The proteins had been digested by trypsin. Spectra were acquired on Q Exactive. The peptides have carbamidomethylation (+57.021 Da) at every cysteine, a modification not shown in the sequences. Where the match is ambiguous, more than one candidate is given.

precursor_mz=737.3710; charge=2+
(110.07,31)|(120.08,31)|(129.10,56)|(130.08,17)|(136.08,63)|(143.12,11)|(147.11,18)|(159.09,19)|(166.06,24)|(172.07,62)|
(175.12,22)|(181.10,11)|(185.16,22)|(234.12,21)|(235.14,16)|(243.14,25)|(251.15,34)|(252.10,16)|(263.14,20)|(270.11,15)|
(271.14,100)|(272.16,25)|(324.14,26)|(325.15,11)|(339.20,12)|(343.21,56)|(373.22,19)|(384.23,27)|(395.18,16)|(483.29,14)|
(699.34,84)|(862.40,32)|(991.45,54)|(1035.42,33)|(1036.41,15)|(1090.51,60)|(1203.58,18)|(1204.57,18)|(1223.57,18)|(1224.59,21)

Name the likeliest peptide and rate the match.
{"GNVIVEYPGSDPAR": 0.99}

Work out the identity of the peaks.
y1 at 175.12; y3 at 343.21; y7 at 699.34; y8 at 862.40; y9 at 991.45; y10 at 1090.51; y11 at 1203.58; b2 at 172.07; b3 at 271.14; b4 at 384.23; b5 at 483.29; a3 at 243.14; imm(Y) at 136.08; y11 isotope at 1204.57